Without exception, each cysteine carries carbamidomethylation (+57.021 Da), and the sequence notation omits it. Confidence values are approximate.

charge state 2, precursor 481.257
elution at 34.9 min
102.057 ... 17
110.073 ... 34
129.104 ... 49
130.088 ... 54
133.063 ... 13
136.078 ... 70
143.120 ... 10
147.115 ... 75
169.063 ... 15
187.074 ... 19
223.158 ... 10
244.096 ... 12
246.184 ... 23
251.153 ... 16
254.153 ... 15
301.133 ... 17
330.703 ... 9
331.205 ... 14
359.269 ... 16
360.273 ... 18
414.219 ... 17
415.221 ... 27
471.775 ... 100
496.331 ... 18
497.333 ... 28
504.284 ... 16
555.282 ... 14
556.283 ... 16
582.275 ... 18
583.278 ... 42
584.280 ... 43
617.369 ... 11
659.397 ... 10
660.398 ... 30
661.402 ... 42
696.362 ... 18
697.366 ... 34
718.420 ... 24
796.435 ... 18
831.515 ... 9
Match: DQTLEISR, probability 0.90
Modifications: none | Share of listed intensity explained: 9% | Backbone bonds with an ion: 3 of 7 | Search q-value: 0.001
Peak labels:
y4	504.284
y5	617.369
y6	718.420
b2	244.096
y7-NH3 2+	415.221

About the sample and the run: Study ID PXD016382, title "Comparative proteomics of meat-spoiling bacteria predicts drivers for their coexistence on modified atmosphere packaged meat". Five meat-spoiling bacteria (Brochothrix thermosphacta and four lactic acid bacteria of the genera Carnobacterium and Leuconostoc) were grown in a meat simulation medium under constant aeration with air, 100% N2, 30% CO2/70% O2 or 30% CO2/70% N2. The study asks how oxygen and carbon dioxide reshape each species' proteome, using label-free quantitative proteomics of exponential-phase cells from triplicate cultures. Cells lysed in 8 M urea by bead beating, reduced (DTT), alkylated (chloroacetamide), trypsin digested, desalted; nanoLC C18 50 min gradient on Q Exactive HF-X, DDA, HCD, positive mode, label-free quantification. Sample details: material: bacterial cells; medium: meat simulation medium; time: exponential growth phase. Enzymatic digestion was performed using trypsin. The instrument was Q Exactive HF-X, and the fragmentation method was HCD.